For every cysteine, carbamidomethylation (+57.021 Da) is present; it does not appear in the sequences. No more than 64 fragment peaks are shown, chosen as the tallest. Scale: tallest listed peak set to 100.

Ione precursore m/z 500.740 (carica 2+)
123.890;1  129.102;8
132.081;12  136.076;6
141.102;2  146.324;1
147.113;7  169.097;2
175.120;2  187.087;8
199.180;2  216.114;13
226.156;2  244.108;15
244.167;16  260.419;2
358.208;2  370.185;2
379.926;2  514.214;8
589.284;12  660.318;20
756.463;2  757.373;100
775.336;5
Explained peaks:
- y1 +K, 147.113
- y2 +P, 244.167
- y5 +SEE, 589.284
- y6 +A, 660.318
- y7 +P, 757.373
- b2 +GW, 244.108
- y1-18, 129.102
- y2-18, 226.156
- y7-18(2+), 370.185
- a2, 216.114
- int PA-28, 141.102
- int PA, 169.097
- int PASEE, 514.214
Candidate peptides:
1. GWPASEEPK [99%]
Mods: none | Molecular formula: C45H65N11O15 | Monoisotopic mass: 999.4662 Da | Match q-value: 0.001 | Precursor neutral mass: 999.465 Da | Order not fixed by the main ion series: G1-W2, S5-E7

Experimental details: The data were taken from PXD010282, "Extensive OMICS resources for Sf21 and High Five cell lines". The study's record names Spodoptera frugiperda and Trichoplusia ni. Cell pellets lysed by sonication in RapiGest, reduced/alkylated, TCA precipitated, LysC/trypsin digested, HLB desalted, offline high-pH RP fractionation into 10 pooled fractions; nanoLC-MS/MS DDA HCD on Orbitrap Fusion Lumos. Sample details: strain: High Five; material: cells; extract: tryptic peptides, high pH reversed-phase prefractionated; method: MaxQuant Andromeda peak list, HCD FTMS. The protease here was trypsin. Note that fragments of known charge are reported as if singly charged.